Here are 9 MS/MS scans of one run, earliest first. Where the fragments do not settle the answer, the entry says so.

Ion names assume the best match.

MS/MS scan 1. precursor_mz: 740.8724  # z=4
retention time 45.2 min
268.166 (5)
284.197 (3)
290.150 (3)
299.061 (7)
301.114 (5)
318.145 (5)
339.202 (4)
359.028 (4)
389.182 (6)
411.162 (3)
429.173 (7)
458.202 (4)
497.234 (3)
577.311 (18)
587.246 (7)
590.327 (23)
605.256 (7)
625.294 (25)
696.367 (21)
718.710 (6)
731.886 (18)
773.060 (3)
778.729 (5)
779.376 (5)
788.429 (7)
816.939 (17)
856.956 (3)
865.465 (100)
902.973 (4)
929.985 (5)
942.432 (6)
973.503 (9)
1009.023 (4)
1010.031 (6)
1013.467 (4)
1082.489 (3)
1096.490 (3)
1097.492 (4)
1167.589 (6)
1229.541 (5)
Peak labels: 590.327 = y10++ | 696.367 = y12++ | 731.886 = y13++ | 788.429 = y14++ | 816.939 = y15++ | 865.465 = y16++ | 577.311 = y16+++ | 929.985 = y17++ | 973.503 = y18++ | 1009.023 = y19++ | 1167.589 = y22++ | 778.729 = y22+++ | 429.173 = b6 | 625.294 = b8 | 779.376 = b10 | 942.432 = b11 | 1013.467 = b12 | 1229.541 = b14 | 856.956 = y16-NH3++ | 411.162 = b6-H2O | 1082.489 = b13-H2O | 268.166 = int. PGI | 284.197 = int. VAI | 301.114 = int. AGGD | 318.145 = int. PGY | 339.202 = int. PGIA | 389.182 = int. PGYA | 605.256 = int. PGYASE
Putative IDs: {"GAAGGDPVPGYASEPGIAPDSRTETFVAIR at M+2": "high, 90%"}

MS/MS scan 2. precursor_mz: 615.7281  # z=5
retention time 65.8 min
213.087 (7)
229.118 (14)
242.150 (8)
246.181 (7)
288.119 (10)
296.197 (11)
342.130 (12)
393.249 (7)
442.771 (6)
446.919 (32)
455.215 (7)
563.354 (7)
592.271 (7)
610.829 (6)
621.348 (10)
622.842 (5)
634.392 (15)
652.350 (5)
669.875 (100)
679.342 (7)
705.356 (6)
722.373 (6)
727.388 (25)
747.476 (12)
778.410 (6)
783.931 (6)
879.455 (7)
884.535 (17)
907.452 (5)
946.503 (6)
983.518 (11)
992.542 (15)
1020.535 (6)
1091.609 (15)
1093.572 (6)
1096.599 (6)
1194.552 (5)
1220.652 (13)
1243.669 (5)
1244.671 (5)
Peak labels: 246.181 = y2 | 393.249 = y3 | 563.354 = y5 | 634.392 = y6 | 747.476 = y7 | 884.535 = y8 | 442.771 = y8++ | 621.348 = y11++ | 669.875 = y12++ | 446.919 = y12+++ | 727.388 = y13++ | 783.931 = y14++ | 879.455 = b8 | 992.542 = b9 | 1091.609 = b10 | 1220.652 = b11 | 610.829 = b11++ | 296.197 = b3-H2O | 652.350 = b12-H2O++ | 213.087 = int. DP | 229.118 = int. EV | 242.150 = int. LAG | 288.119 = int. ETG | 342.130 = int. PDE | 455.215 = int. ELDP | 592.271 = int. PDEIH | 705.356 = int. PDEIHL
Putative IDs: {"VTIAEVEHIVETGELDPDEIHLAGIFVK at M+1": "very high, 99%"}

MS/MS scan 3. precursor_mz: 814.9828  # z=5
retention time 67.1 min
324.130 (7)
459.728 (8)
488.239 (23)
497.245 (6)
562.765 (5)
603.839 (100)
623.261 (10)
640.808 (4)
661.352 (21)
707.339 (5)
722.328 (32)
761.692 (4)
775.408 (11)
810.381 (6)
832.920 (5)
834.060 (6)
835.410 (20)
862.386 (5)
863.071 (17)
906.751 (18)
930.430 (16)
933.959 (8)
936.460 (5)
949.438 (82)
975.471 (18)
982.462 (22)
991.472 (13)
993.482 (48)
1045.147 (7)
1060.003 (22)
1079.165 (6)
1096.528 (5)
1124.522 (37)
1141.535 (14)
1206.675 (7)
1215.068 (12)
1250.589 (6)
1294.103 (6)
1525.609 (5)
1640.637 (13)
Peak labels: 1206.675 = y10 | 603.839 = y10++ | 661.352 = y11++ | 775.408 = y13++ | 832.920 = y14++ | 933.959 = y16++ | 991.472 = y17++ | 1060.003 = y18++ | 1141.535 = y19++ | 1215.068 = y20++ | 810.381 = y20+++ | 1250.589 = y21++ | 834.060 = y21+++ | 1294.103 = y22++ | 863.071 = y22+++ | 906.751 = y23+++ | 930.430 = y24+++ | 949.438 = y25+++ | 982.462 = y26+++ | 1045.147 = y28+++ | 324.130 = b3 | 623.261 = b6 | 722.328 = b7 | 835.410 = b8 | 936.460 = b9 | 993.482 = b10 | 497.245 = b10++ | 1124.522 = b11 | 562.765 = b11++ | 640.808 = b13++ | 459.728 = b9-H2O++ | 975.471 = b10-H2O | 488.239 = b10-H2O++ | 1096.528 = a11
Putative IDs: {"DAHPMAVLTGMVGAMSAFYHDAMDIDDPHQREISAIR at M+2": "very high, 99%"}

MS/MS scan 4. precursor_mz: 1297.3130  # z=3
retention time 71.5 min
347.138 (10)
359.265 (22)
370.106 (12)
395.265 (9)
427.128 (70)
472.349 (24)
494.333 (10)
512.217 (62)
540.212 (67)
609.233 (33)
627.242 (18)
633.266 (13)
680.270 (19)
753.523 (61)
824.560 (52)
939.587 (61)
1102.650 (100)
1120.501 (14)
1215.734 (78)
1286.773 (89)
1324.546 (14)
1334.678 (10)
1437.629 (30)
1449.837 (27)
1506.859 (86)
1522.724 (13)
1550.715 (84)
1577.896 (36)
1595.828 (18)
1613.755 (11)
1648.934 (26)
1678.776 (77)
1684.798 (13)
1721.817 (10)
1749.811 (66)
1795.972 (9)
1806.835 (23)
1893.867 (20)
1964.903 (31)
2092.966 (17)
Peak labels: 359.265 = y3 | 472.349 = y4 | 753.523 = y7 | 824.560 = y8 | 939.587 = y9 | 1102.650 = y10 | 1215.734 = y11 | 1286.773 = y12 | 1449.837 = y13 | 1506.859 = y14 | 1577.896 = y15 | 1648.934 = y16 | 1324.546 = b12-NH3 | 1437.629 = b13-NH3 | 1550.715 = b14-NH3 | 1678.776 = b15-NH3 | 1749.811 = b16-NH3 | 1806.835 = b17-NH3 | 1893.867 = b18-NH3 | 1964.903 = b19-NH3 | 2092.966 = b20-H2O | 395.265 = int. PALL | 494.333 = int. PALLV
Putative IDs: {"C[Carbamidomethyl]PEGISAPEERDLLQAGSAQ[Deamidated]MAAGYALYDAPALLVLK": "low, 45%", "C[Carbamidomethyl]PEGISAPEERDLLQ[Deamidated]AGSAQMAAGYALYDAPALLVLK": "very low, 30%", "C[Carbamidomethyl]PEGISAPEERDLLQAGSAQMAAGYALYDAPALLVLK at M+1": "very low, 15%"}
The 1 Da shift has two readings: isotope or deamidation.

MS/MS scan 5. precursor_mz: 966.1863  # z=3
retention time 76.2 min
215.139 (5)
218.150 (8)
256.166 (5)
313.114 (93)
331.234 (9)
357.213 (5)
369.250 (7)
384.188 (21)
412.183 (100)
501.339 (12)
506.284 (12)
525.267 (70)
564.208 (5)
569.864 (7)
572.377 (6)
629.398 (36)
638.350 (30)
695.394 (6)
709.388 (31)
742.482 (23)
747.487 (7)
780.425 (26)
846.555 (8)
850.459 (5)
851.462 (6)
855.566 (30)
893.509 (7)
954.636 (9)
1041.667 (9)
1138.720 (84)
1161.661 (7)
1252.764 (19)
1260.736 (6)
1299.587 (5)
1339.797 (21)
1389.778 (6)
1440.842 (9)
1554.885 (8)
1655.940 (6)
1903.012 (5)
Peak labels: 218.150 = y2 | 331.234 = y3 | 501.339 = y5 | 572.377 = y6 | 629.398 = y7 | 742.482 = y8 | 855.566 = y9 | 954.636 = y10 | 1041.667 = y11 | 1138.720 = y12 | 569.864 = y12++ | 1252.764 = y13 | 1339.797 = y14 | 1440.842 = y15 | 1554.885 = y16 | 1655.940 = y17 | 1903.012 = y19 | 313.114 = b3 | 412.183 = b4 | 525.267 = b5 | 638.350 = b6 | 709.388 = b7 | 780.425 = b8 | 893.509 = b9 | 384.188 = a4 | 215.139 = int. IT | 256.166 = int. IAA | 357.213 = int. AAIT | 369.250 = int. LIAA
Putative IDs: {"[Delta:H(2)C(2)]-NGDVLIAAITSC[Carbamidomethyl]TNTSNPSVLLGAGLLAK": "high, 90%"}

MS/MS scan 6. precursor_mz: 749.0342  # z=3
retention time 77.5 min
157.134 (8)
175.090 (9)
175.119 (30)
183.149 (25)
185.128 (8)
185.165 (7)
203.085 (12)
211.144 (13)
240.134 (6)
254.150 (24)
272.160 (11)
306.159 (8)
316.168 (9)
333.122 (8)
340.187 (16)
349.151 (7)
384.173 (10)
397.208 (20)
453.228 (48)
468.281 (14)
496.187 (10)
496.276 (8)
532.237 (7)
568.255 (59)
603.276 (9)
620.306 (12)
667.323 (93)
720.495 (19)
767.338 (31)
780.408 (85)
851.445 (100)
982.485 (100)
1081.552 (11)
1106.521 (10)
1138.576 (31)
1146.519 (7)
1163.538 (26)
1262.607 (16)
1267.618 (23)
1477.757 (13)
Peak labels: 175.119 = y1 | 306.159 = y2 | 453.228 = y3 | 568.255 = y4 | 667.323 = y5 | 780.408 = y6 | 851.445 = y7 | 982.485 = y8 | 1081.552 = y9 | 1138.576 = y10 | 1267.618 = y11 | 1477.757 = y13 | 272.160 = b3 | 620.306 = b6 | 767.338 = b7 | 1106.521 = b10 | 1163.538 = b11 | 1262.607 = b12 | 254.150 = b3-H2O | 532.237 = b5-NH3 | 603.276 = b6-NH3 | 1146.519 = b11-NH3 | 157.134 = int. AL-CO | 175.090 = int. MA-CO | 183.149 = int. PL-CO | 185.128 = int. AL | 203.085 = int. MA | 211.144 = int. PL | 316.168 = int. MAL | 333.122 = int. NAM[Oxidation] | 340.187 = int. PLE | 349.151 = int. YNA | 397.208 = int. PLEG | 496.187 = int. YNAM[Oxidation] | 496.276 = int. PLEGV
Putative IDs: {"ASIYNAM[Oxidation]PLEGVMALVDFMR at M+1": "very high, 99%"}

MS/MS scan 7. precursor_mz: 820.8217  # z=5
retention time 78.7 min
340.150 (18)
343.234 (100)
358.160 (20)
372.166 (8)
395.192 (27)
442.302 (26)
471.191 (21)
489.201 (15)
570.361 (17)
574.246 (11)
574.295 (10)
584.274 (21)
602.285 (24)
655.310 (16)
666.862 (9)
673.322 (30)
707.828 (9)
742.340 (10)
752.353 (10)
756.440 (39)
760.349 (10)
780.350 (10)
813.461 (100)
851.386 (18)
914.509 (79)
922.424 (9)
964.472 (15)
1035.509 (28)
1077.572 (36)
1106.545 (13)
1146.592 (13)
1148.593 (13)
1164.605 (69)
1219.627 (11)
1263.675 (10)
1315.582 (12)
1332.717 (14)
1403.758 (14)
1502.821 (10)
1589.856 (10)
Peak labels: 343.234 = y3 | 442.302 = y4 | 570.361 = y5 | 756.440 = y6 | 813.461 = y7 | 914.509 = y8 | 1077.572 = y9 | 1164.605 = y10 | 1263.675 = y11 | 358.160 = b3 | 489.201 = b4 | 602.285 = b5 | 673.322 = b6 | 760.349 = b7 | 1146.592 = b23++ | 574.295 = y10-NH3++ | 340.150 = b3-H2O | 471.191 = b4-H2O | 584.274 = b5-H2O | 655.310 = b6-H2O | 742.340 = b7-H2O | 1315.582 = b13-H2O | 372.166 = int. GWQ
Putative IDs: {"ELDMLASTGEQASVALLAIALHGEDIDAVSYTGWQVPVK at M+2": "high, 90%"}

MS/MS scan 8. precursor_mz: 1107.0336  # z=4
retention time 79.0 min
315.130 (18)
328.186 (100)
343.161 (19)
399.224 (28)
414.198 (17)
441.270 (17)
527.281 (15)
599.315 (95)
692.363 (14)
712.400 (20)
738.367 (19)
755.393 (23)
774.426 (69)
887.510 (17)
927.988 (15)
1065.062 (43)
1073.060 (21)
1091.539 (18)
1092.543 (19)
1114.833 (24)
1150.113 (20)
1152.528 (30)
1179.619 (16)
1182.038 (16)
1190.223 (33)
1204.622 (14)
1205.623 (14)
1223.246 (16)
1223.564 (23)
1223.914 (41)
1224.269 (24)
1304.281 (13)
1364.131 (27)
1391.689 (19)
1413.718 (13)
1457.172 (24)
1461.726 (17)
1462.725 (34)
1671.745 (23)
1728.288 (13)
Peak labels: 774.426 = y6 | 887.510 = y7 | 1179.619 = y9 | 1413.718 = y11 | 1182.038 = y20++ | 1364.131 = y24++ | 1457.172 = y25++ | 1671.745 = y29++ | 1114.833 = y29+++ | 1728.288 = y30++ | 1152.528 = y30+++ | 1190.223 = y31+++ | 1223.246 = y32+++ | 1304.281 = y34+++ | 328.186 = b3 | 441.270 = b4 | 755.393 = b7 | 738.367 = b7-NH3 | 315.130 = int. ANE | 343.161 = int. NEV | 399.224 = int. DVIA | 414.198 = int. ANEV
Putative IDs: {"LDVIANEVLLDANEWGGHLAAMASEEMESFYEIPNRYPK at M+3": "high, 90%"}

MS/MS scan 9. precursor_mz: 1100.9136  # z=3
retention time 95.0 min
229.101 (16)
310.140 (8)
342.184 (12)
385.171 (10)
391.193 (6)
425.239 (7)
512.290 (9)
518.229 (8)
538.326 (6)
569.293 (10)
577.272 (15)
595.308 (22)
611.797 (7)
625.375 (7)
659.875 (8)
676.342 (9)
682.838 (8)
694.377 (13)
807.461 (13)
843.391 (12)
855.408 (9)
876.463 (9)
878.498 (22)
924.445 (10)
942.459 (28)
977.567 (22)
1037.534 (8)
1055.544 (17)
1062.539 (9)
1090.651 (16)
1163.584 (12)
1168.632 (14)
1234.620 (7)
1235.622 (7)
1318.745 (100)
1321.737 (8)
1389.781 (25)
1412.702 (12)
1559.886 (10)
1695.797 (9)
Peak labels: 595.308 = y5 | 694.377 = y6 | 807.461 = y7 | 878.498 = y8 | 977.567 = y9 | 1090.651 = y10 | 1318.745 = y12 | 659.875 = y12++ | 1389.781 = y13 | 1559.886 = y15 | 518.229 = b5 | 843.391 = b8 | 942.459 = b9 | 1055.544 = b10 | 1168.632 = b11 | 1412.702 = b13 | 924.445 = b9-H2O | 1037.534 = b10-H2O | 229.101 = int. PM | 342.184 = int. PMI | 385.171 = int. PTEG | 425.239 = int. PDLV | 512.290 = int. PMIVA | 538.326 = int. PDLVL | 569.293 = int. PTEGLA | 625.375 = int. PMIVAL
Putative IDs: {"TLMGDPDLVLIDEPTEGLAPMIVALVGDYLK at M+2": "very high, 99%"}

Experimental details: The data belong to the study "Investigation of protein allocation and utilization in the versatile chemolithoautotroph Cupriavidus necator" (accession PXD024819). The sample was prepared from Cupriavidus necator H16. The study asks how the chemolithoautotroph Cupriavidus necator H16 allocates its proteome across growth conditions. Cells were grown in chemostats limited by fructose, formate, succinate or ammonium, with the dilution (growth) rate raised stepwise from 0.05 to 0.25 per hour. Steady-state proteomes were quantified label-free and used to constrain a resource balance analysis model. Proteins were cut into peptides with trypsin. Precursors were fragmented using HCD; instrument: Q Exactive HF.